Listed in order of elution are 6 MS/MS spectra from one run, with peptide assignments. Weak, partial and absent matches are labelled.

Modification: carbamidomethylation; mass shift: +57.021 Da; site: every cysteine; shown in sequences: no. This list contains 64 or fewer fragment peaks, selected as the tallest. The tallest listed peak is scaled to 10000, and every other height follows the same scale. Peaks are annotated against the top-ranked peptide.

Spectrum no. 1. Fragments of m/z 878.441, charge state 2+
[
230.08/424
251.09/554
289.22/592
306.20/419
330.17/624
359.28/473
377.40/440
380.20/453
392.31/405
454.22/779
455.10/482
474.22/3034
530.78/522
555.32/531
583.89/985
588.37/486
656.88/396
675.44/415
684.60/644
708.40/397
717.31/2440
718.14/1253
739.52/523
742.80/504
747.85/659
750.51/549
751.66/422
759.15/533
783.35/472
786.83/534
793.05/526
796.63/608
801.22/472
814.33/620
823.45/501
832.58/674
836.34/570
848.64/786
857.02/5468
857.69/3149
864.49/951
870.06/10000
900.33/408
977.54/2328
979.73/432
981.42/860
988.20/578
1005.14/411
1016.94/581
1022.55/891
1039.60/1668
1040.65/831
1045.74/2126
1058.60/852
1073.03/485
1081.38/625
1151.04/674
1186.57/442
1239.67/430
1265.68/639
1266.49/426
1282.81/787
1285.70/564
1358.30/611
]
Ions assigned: [(289.22, "y2+"), (454.22, "b4-NH3+"), (474.22, "y4+"), (717.31, "y6+"), (718.14, "y6+ 13C"), (814.33, "y7-H2O+"), (832.58, "y7+"), (1022.55, "b9-NH3+"), (1039.60, "b9+"), (1040.65, "b9+ 13C"), (1058.60, "y9+"), (1186.57, "y10+"), (1265.68, "b11-NH3+"), (1266.49, "b11-NH3+ 13C"), (1282.81, "b11+"), (1285.70, "y11+")]
Likeliest peptide: [Carbamyl]-GVRDVQLIDQDGQNR [uncertain]

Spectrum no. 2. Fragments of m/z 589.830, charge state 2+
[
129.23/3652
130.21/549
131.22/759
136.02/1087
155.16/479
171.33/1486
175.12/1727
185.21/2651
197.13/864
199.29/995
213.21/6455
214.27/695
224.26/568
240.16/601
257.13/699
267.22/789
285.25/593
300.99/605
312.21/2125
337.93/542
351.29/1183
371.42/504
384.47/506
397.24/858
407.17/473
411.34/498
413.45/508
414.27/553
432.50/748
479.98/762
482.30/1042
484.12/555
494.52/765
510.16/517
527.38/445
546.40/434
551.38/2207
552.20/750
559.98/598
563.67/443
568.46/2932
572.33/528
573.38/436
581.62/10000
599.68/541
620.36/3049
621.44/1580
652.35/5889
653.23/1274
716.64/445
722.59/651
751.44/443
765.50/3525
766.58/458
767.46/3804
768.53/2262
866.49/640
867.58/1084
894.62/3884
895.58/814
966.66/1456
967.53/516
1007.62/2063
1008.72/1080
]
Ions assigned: [(136.02, "imm. Y"), (175.12, "y1+"), (267.22, "b2-H2O+"), (285.25, "b2+"), (397.24, "b3-NH3+"), (414.27, "b3+"), (527.38, "b4+"), (551.38, "y5+"), (552.20, "y5+ 13C"), (652.35, "y6+"), (653.23, "y6+ 13C"), (765.50, "y7+"), (767.46, "b7-NH3+"), (768.53, "b7-NH3+ 13C"), (894.62, "y8+"), (895.58, "y8+ 13C"), (1007.62, "y9+"), (1008.72, "y9+ 13C")]
Likeliest peptide: [Carbamyl]-KLEITGVGYR [favoured]

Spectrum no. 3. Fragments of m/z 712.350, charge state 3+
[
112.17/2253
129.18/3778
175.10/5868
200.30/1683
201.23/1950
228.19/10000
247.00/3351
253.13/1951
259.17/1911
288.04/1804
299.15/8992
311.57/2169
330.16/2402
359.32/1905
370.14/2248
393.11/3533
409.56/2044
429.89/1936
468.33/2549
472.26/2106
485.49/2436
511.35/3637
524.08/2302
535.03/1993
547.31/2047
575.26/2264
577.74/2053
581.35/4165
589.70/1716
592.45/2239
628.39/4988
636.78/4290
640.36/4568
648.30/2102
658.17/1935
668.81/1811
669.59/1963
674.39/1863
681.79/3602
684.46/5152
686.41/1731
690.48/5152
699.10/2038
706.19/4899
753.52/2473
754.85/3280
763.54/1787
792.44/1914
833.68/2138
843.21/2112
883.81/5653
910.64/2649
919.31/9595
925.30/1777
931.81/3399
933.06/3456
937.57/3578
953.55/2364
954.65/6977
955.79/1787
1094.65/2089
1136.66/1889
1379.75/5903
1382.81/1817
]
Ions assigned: [(175.10, "y1+"), (228.19, "b2+"), (299.15, "b3+"), (511.35, "y4+"), (577.74, "y10++"), (589.70, "y15+++"), (628.39, "b6+"), (636.78, "y17+++"), (640.36, "y5+"), (674.39, "y18+++"), (690.48, "y12++"), (753.52, "y6+"), (754.85, "y13++"), (883.81, "y15++"), (919.31, "y16++"), (953.55, "y8+"), (954.65, "y17++"), (1379.75, "y12+"), (1382.81, "b13+")]
Likeliest peptide: [Carbamyl]-ALAAEEKPEAEEALEQAHR [probable]
Formula: C89H143N27O34; Matched intensity: 45%; Protein match: Peptide chain release factor 1 (prfA, A9W1A4)

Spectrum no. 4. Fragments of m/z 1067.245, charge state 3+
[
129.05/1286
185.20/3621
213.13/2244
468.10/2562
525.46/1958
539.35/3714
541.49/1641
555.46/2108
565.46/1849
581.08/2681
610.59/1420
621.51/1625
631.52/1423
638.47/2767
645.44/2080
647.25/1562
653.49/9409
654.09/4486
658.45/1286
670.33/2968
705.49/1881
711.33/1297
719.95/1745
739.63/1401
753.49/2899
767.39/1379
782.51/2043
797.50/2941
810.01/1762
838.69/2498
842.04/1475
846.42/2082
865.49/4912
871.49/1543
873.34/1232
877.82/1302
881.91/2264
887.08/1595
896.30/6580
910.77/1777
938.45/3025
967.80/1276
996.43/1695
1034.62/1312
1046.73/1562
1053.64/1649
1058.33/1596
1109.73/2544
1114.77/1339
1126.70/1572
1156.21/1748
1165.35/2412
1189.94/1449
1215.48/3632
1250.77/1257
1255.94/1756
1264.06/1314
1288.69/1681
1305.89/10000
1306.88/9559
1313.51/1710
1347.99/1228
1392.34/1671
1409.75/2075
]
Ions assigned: [(185.20, "a2+"), (213.13, "b2+"), (539.35, "b6-H2O+"), (555.46, "y10++"), (638.47, "b7-H2O+"), (645.44, "y19+++"), (653.49, "y12++"), (739.63, "y6+"), (753.49, "b16++ or b8-H2O+"), (810.01, "b17++"), (838.69, "y7+ or b18++"), (881.91, "y26+++ or b19++"), (896.30, "y17++"), (910.77, "y27+++"), (938.45, "b20-H2O++"), (996.43, "b21++ or y30+++"), (1109.73, "y10+"), (1165.35, "y23++"), (1305.89, "y12+"), (1306.88, "y12+ 13C")]
Likeliest peptide: VIAGESVDVKPGNAAPIGSMPVGTIVHNVELK selected as M+1 [favoured]; or VIAGESVDVKPGN[Deamidated]AAPIGSMPVGTIVHNVELK [outside chance]
Protein match: Large ribosomal subunit protein uL2 (rplB, A9W4Q4)

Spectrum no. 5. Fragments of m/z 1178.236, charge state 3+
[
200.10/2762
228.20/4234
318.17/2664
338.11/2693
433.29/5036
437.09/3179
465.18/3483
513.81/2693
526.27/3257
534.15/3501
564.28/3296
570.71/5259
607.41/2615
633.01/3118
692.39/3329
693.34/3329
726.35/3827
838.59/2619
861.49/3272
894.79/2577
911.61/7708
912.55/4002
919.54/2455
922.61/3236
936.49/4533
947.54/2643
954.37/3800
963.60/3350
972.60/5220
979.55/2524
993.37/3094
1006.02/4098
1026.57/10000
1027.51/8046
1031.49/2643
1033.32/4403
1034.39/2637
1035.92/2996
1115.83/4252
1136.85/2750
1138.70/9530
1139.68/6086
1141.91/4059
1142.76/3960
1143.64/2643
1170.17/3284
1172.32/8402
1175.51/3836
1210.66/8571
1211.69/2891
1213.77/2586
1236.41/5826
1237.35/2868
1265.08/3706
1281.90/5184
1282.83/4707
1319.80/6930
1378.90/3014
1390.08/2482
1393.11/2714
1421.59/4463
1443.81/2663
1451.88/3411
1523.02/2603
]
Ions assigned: [(228.20, "y2-H2O+"), (318.17, "b3+"), (465.18, "b4+"), (513.81, "y9++"), (564.28, "b5+"), (692.39, "b6+"), (911.61, "y8+"), (947.54, "y28+++"), (1026.57, "y9+"), (1027.51, "y9+ 13C"), (1139.68, "y10+"), (1141.91, "y22++"), (1170.17, "y23++"), (1172.32, "prec-H2O+++"), (1210.66, "y11+"), (1211.69, "y11+ 13C"), (1213.77, "y24++"), (1281.90, "y12+"), (1282.83, "y12+ 13C"), (1390.08, "b28++"), (1451.88, "y14+"), (1523.02, "y15+")]
Likeliest peptide: AMDFVQGQQTSGASSISQWAAVAALDGTQEHLAR selected as M+1 [favoured]; or AMDFVQGQQTSGASSISQ[Deamidated]WAAVAALDGTQEHLAR [outside chance]; or AMDFVQGQ[Deamidated]QTSGASSISQWAAVAALDGTQEHLAR [outside chance]

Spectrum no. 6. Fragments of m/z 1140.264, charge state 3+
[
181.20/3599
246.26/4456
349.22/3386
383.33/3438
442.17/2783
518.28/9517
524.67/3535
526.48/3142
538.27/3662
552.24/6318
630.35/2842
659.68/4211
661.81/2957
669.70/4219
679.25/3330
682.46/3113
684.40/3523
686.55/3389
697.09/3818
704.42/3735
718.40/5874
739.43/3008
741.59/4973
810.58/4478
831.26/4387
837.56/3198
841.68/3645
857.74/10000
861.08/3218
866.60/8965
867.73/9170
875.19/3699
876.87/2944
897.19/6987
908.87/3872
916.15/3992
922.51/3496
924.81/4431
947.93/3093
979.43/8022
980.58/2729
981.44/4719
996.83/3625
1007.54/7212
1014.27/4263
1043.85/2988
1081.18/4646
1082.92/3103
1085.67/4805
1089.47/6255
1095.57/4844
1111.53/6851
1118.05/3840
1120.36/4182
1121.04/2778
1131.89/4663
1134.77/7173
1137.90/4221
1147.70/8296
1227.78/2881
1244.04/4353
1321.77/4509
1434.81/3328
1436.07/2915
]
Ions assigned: [(246.26, "y2+"), (518.28, "y5+"), (661.81, "y13++"), (704.42, "b7+"), (866.60, "y8+ or y17++"), (979.43, "y9+"), (1321.77, "y13+"), (1434.81, "y14+")]
Likeliest peptide: TTTTSLVATLLDAGNLDPTVIN[Deamidated]GGIINAYGTNAR [uncertain]; or TTTTSLVATLLDAGNLDPTVINGGIINAYGTN[Deamidated]AR [outside chance]; or TTTTSLVATLLDAGNLDPTVINGGIIN[Deamidated]AYGTNAR [outside chance]

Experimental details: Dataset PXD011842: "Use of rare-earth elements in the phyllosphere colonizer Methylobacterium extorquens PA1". Sample organism: Methylorubrum extorquens PA1. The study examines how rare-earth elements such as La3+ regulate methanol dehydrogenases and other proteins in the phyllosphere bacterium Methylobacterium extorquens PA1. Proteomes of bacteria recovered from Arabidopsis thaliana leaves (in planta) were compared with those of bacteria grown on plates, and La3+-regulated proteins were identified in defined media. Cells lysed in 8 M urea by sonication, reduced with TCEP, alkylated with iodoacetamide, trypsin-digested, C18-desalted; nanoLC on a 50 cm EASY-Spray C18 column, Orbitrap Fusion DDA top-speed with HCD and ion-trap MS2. Recorded for this sample: strain: PA1; material: bacterial cells. The protein sample was treated with trypsin for digestion. Setup: Orbitrap Fusion, HCD. Fragments were measured at unit resolution, so match them within 0.5 m/z.